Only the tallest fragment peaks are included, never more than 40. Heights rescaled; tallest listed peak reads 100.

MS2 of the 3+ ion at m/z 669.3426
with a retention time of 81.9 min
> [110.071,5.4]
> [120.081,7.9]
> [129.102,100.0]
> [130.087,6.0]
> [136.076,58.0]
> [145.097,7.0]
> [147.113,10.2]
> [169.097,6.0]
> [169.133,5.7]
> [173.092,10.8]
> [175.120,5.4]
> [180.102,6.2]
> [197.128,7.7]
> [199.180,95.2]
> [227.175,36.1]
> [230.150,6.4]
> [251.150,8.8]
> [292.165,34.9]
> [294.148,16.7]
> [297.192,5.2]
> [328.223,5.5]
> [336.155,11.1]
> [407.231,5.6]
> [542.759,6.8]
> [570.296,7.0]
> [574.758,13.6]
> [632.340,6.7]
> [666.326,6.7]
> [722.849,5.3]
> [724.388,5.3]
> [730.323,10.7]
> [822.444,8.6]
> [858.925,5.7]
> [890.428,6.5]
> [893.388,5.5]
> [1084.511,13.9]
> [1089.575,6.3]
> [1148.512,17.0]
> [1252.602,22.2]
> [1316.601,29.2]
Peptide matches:
1. LLTAYKPAPGTYC[+57.0215]YIM[+15.9949]K (0.99)
Formula: C93H144N20O25S2
Theoretical neutral mass: 2005.0053 Da
Share of listed intensity explained: 88%
Bond coverage: 11 of 16
From protein: Surfactant protein C (Sftpc, P21841)
Organism: Mus musculus
Neutral mass: 2005.006 Da
Fragment assignments: y1 (147.11) | y2 (294.15) | y3 (407.23) | y4 (570.30) | y5 (730.32) | y6 (893.39) | y9 (1148.51) | y9²⁺ (574.76) | y11 (1316.60) | y12²⁺ (722.85) | y15²⁺ (890.43) | b2 (227.18) | b3 (328.22) | y1-H2O (129.10) | y1-NH3 (130.09) | y2-CH4SO (230.15) | y5-CH4SO (666.33) | y9-CH4SO (1084.51) | y9-CH4SO²⁺ (542.76) | y11-CH4SO (1252.60) | a2 (199.18) | int. TA-CO (145.10) | int. PA (169.10) | int. TA (173.09) | int. YK (292.17) | int. KPA (297.19) | int. TAY (336.16) | imm. Y (136.08)

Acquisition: Organism of origin: Mus musculus. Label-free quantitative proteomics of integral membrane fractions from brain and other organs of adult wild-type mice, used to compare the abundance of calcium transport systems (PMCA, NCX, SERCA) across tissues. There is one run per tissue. Experimental condition: genotype: wild type; material: lung; extract: integral membrane fraction (carbonate-extracted); time: adult. Protease used: trypsin.